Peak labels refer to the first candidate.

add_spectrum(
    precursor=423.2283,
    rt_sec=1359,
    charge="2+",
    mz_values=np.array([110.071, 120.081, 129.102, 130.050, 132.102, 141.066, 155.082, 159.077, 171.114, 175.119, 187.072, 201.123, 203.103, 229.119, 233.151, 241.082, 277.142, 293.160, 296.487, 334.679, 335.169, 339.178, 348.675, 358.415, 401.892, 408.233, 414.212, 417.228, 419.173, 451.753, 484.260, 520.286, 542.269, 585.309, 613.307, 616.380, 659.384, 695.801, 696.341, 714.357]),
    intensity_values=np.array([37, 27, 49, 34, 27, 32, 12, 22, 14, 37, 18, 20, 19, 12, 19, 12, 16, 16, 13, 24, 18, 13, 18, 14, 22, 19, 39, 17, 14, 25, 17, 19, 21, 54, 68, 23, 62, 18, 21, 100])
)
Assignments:
y1: 132.102
a2: 159.077
b2: 187.072
y2: 233.151
b7-H2O^2+: 348.675
b4: 414.212
b5: 542.269
a6: 585.309
b6: 613.307
y6: 659.384
b7-H2O: 696.341
b7: 714.357
ID: GEARQATL - 0.99
Mods: none | Formula: C34H60N12O13 | Calculated mass: 844.4403 Da | Precursor error: +2.1 ppm | Intensity explained: 44% | Cleavages seen: 5 of 7 | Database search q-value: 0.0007 | Taxon: Homo sapiens

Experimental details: In terms of species, the sample is from Homo sapiens. Recorded for this sample: material: primary tumor tissue (colon); clinical group: colorectal adenocarcinoma; extract: HLA class I peptides (W6/32 immunoprecipitation). The samples were not digested with a protease. Measured on Orbitrap Ascend.